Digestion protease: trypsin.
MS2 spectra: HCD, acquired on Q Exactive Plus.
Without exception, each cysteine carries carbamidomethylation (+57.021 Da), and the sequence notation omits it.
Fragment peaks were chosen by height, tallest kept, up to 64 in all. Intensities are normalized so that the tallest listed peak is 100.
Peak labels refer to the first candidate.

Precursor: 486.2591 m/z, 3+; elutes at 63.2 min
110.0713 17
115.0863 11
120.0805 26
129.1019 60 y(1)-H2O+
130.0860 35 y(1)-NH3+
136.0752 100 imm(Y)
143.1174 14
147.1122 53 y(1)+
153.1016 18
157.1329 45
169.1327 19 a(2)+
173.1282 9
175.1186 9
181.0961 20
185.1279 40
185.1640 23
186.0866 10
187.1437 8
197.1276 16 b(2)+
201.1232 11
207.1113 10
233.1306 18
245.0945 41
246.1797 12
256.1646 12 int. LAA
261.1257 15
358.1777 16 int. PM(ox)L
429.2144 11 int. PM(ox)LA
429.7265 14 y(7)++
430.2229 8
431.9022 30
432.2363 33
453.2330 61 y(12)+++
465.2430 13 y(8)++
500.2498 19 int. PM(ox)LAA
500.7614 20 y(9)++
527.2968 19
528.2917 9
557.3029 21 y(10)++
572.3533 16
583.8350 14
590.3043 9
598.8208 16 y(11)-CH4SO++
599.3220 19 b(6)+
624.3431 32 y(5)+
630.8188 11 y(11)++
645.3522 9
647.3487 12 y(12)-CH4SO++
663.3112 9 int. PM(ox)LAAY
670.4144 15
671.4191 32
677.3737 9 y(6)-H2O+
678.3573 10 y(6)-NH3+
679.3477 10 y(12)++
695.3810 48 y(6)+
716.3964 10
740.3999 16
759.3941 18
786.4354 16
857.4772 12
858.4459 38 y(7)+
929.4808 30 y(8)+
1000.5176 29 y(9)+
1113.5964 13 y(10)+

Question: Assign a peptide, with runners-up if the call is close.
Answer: VPM(ox)LAAYAYRASK (prob. 99%)